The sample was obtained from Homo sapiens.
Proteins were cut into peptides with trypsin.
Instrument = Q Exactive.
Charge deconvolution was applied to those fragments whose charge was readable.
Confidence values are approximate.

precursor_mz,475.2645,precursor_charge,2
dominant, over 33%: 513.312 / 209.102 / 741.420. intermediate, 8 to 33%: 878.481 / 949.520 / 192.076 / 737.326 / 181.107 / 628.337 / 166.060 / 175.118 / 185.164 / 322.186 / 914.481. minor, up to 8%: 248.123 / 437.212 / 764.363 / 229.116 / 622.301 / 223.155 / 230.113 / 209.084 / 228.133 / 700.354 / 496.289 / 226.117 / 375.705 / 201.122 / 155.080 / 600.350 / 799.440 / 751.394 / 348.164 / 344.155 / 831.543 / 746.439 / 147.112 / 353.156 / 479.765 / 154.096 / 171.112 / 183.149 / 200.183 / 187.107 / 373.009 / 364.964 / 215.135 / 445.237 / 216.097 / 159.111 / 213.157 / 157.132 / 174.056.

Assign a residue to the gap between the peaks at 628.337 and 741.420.
A gap of 113.083 fits leucine or isoleucine (L/I), residue mass 113.084.

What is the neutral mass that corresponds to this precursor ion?
It is 948.514 Da, since (m/z − 1.00728) × 2 gives that value.

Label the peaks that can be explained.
{"y1 +R": 175.118, "y4 +PQL": 513.312, "y5 +D": 628.337, "y6 +L": 741.420, "y7 +H": 878.481, "b2 +AH": 209.102, "b3 +L": 322.186, "b4 +D": 437.212, "y4-NH3": 496.289, "a2": 181.107, "precursor": 949.520, "int(LD-CO)": 201.122, "int(PQ)": 226.117, "int(LD)": 229.116}

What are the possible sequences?
AHLDPQLR
Match probability: 0.99

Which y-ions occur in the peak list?
y1, y4, y5, y6 and y7.